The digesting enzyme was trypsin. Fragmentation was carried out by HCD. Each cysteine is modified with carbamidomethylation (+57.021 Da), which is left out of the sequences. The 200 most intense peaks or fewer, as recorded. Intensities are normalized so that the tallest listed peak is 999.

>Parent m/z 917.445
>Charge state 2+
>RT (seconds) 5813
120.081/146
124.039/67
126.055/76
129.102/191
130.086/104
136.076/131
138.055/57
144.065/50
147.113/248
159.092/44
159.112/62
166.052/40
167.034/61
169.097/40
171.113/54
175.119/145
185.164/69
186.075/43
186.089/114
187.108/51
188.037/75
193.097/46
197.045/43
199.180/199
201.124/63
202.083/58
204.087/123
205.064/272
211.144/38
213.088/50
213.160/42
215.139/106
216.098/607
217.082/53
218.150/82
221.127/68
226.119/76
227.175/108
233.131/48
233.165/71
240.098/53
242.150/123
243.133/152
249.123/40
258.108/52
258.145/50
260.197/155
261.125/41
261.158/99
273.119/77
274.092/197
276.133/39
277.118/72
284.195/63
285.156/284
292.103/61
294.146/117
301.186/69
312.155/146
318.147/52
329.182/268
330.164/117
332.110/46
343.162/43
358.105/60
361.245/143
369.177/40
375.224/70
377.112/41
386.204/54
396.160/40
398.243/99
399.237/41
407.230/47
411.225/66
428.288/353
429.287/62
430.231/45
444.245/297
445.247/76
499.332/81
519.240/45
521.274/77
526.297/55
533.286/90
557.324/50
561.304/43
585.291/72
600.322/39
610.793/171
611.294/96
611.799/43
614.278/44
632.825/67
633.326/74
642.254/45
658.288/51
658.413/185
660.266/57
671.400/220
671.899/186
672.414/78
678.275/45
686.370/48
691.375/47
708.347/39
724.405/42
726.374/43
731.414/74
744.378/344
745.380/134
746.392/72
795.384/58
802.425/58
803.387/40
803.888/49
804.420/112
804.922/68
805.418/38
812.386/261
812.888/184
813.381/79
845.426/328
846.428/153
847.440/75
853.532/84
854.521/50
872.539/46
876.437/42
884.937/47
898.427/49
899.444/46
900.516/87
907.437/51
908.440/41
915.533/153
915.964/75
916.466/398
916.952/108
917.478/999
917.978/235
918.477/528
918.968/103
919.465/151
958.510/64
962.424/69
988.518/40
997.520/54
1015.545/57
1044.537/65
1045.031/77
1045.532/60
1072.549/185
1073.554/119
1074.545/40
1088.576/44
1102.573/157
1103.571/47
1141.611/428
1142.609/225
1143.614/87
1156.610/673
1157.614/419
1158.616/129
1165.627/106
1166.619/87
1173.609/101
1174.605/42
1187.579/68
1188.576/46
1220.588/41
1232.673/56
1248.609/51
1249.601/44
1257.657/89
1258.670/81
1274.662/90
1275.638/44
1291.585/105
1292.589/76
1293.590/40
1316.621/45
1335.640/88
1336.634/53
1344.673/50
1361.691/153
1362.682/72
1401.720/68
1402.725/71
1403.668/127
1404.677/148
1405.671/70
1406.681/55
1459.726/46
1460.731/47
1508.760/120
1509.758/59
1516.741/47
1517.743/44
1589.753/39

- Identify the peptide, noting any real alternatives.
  {"GM[Oxidation]IDGSTPTITPNPNFR": "near certain"}

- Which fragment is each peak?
  120.08 [Imm-F]; 175.12 [y1]; 205.06 [b2]; 318.15 [b3]; 369.18 [b4-CH4SO]; 521.27 [y9-H2O++]; 533.29 [y4]; 614.28 [b7-CH4SO]; 660.27 [b7-H2O]; 678.28 [b7]; 744.38 [y6]; 745.38 [y6 13C]; 845.43 [y7]; 846.43 [y7 13C]; 958.51 [y8]; 1156.61 [y10]; 1157.61 [y10 13C]; 1158.62 [y10 13C2]; 1257.66 [y11]; 1258.67 [y11 13C]; 1401.72 [y13]; 1402.73 [y13 13C]; 1516.74 [y14]; 1517.74 [y14 13C]
Likely co-fragmented peptide: LESVSEDPTQLEEVEK [z=2] - 147.11 [y1]; 243.13 [b2]; 330.16 [b3]; 375.22 [y3]; 746.39 [y6]; 1072.55 [y9]; 1187.58 [y10]; 1316.62 [y11]; 1589.75 [y14]